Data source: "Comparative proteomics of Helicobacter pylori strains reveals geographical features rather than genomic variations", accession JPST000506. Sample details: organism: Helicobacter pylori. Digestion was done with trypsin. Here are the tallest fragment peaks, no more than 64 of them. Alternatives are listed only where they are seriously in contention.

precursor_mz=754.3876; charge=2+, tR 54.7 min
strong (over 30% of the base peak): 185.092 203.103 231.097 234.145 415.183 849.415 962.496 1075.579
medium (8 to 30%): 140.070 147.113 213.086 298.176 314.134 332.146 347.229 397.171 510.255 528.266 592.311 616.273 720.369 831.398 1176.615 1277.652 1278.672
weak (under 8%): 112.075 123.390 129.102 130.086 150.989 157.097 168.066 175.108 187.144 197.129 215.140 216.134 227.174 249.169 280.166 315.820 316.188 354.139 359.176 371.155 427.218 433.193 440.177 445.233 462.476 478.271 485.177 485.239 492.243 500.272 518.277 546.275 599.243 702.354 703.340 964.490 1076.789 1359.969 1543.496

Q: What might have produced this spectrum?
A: TETTLIEQNMLSK 99%

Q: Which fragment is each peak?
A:
  147.11 y1
  234.15 y2
  347.23 y3
  478.27 y4
  592.31 y5
  720.37 y6
  849.42 y7
  962.50 y8
  1075.58 y9
  1176.62 y10
  231.10 b2
  332.15 b3
  433.19 b4
  546.28 b5
  129.10 y1-H2O
  130.09 y1-NH3
  216.13 y2-H2O
  702.35 y6-H2O
  703.34 y6-NH3
  831.40 y7-H2O
  213.09 b2-H2O
  314.13 b3-H2O
  415.18 b4-H2O
  528.27 b5-H2O
  203.10 a2
  187.14 internal-TL-CO
  197.13 internal-TL-H2O
  215.14 internal-TL
  227.17 internal-LI
  298.18 internal-TTL-H2O
  316.19 internal-TTL
  359.18 internal-NML

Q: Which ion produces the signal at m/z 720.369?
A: m/z 720.369: y6, the last 6 residues (QNMLSK), charge 1+.

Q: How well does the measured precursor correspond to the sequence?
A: Taking 754.3873 as the calculated m/z, the error equals +0.5 ppm.